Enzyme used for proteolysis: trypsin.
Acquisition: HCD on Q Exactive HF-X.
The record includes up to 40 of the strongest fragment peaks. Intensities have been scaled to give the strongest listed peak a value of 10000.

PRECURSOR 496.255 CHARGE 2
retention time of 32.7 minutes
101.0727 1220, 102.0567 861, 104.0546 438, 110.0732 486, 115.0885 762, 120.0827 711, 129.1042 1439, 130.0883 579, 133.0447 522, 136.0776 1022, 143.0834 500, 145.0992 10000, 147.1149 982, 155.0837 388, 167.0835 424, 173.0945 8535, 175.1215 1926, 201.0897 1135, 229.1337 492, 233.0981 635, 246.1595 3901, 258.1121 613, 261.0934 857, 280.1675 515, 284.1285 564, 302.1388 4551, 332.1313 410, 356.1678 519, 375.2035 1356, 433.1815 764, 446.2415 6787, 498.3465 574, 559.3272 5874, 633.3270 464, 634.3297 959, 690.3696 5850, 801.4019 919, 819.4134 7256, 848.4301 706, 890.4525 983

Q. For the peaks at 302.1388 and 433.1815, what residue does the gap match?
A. Here the gap is 131.0427, a match for methionine (M) with its residue mass of 131.0405.

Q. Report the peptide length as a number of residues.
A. 9 residues long.

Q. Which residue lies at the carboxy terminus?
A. R = arginine.

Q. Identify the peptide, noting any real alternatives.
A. TAEMIAEAR (0.99)

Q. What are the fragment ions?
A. {"a2": 145.0992, "b2": 173.0945, "y7": 819.4134, "y4": 446.2415, "y5": 559.3272, "y6": 690.3696, "b3": 302.1388, "y2": 246.1595, "y1": 175.1215, "y3": 375.2035, "int AE": 201.0897, "y8": 890.4525, "y7-18": 801.4019, "E immonium": 102.0567, "int EM": 261.0934, "b4": 433.1815, "int EM-28": 233.0981, "b3-18": 284.1285, "y5^2": 280.1675, "y2-17": 229.1337, "M immonium": 104.0546, "int AEM": 332.1313, "b2-18": 155.0837}

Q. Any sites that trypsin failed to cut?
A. Zero missed sites.

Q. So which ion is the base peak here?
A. That peak, m/z 145.0992, is a2: the first 2 residues (TA), charge 1+, minus CO.

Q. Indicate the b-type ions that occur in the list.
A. b2, b3 and b4.

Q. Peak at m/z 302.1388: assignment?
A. The peak at m/z 302.1388 is b3: the first 3 residues (TAE), charge 1+.